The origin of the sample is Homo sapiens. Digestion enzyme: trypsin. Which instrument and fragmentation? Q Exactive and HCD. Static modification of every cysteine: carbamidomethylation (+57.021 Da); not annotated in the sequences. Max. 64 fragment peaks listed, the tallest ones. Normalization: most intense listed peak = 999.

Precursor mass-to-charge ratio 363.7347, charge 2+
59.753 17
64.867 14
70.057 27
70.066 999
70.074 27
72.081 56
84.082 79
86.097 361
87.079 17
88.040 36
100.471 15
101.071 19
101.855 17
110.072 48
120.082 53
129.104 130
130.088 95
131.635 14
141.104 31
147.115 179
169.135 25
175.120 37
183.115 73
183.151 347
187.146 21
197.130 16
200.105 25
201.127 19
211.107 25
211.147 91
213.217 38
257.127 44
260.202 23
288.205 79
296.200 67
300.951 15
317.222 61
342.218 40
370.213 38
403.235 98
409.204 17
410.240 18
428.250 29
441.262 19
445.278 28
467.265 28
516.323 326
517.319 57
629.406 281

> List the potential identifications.
1) PLAQGIK [0.99]

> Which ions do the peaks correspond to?
147.115,y1 +K
260.202,y2 +I
317.222,y3 +G
445.278,y4 +Q
516.323,y5 +A
629.406,y6 +L
211.147,b2 +PL
410.240,b4 +AQ
467.265,b5 +G
129.104,y1-H2O
130.088,y1-NH3
428.250,y4-NH3
183.151,a2
200.105,AQ internal
257.127,AQG internal
370.213,LAQG internal
70.066,imm P
84.082,imm K-NH3
86.097,imm L/I
101.071,imm Q

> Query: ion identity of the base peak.
Peak at m/z 70.066, assigned imm P: the immonium ion of proline.